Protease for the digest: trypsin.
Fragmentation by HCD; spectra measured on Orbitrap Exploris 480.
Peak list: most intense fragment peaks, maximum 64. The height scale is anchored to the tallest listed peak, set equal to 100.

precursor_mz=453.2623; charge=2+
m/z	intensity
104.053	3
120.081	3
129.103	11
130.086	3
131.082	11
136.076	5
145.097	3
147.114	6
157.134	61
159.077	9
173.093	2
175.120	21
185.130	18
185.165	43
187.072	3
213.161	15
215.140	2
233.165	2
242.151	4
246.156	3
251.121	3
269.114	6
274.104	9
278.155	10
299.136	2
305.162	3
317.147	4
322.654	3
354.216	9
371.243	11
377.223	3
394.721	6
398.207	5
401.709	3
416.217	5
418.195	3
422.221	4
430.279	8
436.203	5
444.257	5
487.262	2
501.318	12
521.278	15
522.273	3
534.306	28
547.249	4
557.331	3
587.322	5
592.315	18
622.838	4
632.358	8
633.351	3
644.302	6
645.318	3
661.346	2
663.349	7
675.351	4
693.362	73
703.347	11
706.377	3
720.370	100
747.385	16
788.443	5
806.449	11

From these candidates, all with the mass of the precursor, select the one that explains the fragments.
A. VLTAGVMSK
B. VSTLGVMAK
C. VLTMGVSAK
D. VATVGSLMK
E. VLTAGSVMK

Choose E, VLTAGSVMK. Per candidate, the matched b and y ions number 6 for A, 3 for B, 5 for C, 3 for D and 8 for E.

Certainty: almost certain, 99%
Fragment ions:
147.114  y1
278.155  y2
377.223  y3
521.278  y5
592.315  y6
693.362  y7
806.449  y8
213.161  b2
129.103  y1-H2O
130.086  y1-NH3
675.351  y7-H2O
788.443  y8-H2O
394.721  y8-H2O++
185.165  a2
444.257  prec-H2O++
317.147  int TAGS
104.053  immonium M
Likely interfering peptide: SADMAALAR [z=2] - b2 159.077, y1 175.120, y2 246.156, b3 274.104, y4 430.279, y5 501.318, y6 632.358, y7 747.385